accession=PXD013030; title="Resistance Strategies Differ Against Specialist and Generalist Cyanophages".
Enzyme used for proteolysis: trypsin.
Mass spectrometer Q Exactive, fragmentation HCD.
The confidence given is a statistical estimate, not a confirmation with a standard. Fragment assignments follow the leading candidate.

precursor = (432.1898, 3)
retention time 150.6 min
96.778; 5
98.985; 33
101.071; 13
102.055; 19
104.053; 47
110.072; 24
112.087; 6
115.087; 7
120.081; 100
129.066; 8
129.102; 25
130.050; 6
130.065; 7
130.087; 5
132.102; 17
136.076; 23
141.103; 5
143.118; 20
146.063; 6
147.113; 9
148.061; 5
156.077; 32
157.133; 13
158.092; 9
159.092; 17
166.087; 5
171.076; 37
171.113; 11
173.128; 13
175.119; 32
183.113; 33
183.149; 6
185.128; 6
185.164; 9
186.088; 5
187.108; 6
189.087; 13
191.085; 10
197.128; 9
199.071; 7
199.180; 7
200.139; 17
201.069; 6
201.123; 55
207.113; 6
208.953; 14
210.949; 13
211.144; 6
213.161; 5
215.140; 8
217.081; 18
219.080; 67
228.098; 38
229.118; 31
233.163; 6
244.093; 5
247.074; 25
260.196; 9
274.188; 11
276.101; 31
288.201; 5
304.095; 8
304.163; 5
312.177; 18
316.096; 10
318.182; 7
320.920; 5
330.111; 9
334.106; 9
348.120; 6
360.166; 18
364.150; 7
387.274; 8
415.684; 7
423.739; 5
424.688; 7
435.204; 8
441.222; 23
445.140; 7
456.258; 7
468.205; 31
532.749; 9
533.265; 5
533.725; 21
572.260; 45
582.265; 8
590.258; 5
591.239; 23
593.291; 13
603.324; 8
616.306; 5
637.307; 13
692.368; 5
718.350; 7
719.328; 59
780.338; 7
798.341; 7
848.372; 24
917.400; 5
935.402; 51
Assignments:
- 156.08: y1
- 312.18: y2
- 441.22: y3
- 572.26: y4
- 719.33: y5
- 360.17: y5²⁺
- 848.37: y6
- 424.69: y6²⁺
- 935.40: y7
- 468.21: y7²⁺
- 533.73: y8²⁺
- 591.24: y9²⁺
- 229.12: b2
- 415.68: y6-H2O²⁺
- 917.40: y7-H2O
- 201.12: a2
- 316.10: int(DMS-H2O)
- 330.11: int(MSE-H2O)
- 334.11: int(DMS)
- 348.12: int(MSE)
- 364.15: int(SEF)
- 102.06: imm E
- 104.05: imm M
- 110.07: imm H
- 112.09: imm R-NH3
- 120.08: imm F
Top hit: LDMSEFMERH
Certainty: very high, 99%
Modified residues: none
Elemental formula: C54H83N15O18S2
Error: -0.5 ppm
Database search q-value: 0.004
Termini: one end was not made by the enzyme